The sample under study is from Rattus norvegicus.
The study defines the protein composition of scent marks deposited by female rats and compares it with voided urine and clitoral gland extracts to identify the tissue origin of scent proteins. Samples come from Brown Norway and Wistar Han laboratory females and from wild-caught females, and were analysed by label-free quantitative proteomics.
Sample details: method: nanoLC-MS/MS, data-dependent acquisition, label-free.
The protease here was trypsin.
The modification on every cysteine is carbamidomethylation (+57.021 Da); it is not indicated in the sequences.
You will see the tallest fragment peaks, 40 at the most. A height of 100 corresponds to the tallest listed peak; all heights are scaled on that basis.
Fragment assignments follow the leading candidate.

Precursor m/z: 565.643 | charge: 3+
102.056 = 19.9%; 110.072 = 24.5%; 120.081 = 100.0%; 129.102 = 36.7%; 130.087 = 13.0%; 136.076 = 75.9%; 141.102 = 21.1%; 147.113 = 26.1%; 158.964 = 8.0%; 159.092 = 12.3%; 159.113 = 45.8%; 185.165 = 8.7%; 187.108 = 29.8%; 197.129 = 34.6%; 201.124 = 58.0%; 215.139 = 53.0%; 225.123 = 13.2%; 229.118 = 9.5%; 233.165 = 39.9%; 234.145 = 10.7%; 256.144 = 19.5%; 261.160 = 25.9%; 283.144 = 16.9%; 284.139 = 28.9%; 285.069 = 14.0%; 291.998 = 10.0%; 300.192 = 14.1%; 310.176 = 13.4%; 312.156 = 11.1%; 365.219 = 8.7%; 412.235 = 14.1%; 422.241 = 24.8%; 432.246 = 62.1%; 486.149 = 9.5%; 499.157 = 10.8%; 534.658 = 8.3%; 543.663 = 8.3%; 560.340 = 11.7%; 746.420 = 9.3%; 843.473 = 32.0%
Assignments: 147.113: y_1 | 234.145: y_2 | 432.246: y_4 | 560.340: y_5 | 746.420: y_6 | 843.473: y_7 | 422.241: y_7 2+ | 129.102: y_1-H2O | 130.087: y_1-NH3 | 225.123: b_2-H2O | 312.156: b_3-H2O | 102.056: a_1 | 215.139: a_2 | 159.113: internal SV-CO | 187.108: internal SV | 201.124: internal LS | 233.165: internal LF-CO | 256.144: internal PW-CO | 261.160: internal LF | 284.139: internal PW | 300.192: internal LSV | 412.235: internal PWK | 120.081: imm F | 136.076: imm Y
Proposed peptide: ELSVLFYPWKPTSK
Certainty: 0.90
Competing matches: none close
Mods: none
Molecular formula: C83H123N17O21
Monoisotopic mass: 1693.9079 Da
Backbone bonds with an ion: 6 of 13
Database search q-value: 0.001
Species: Rattus norvegicus
Residues the ladder does not order: E1-Y7, P11-T12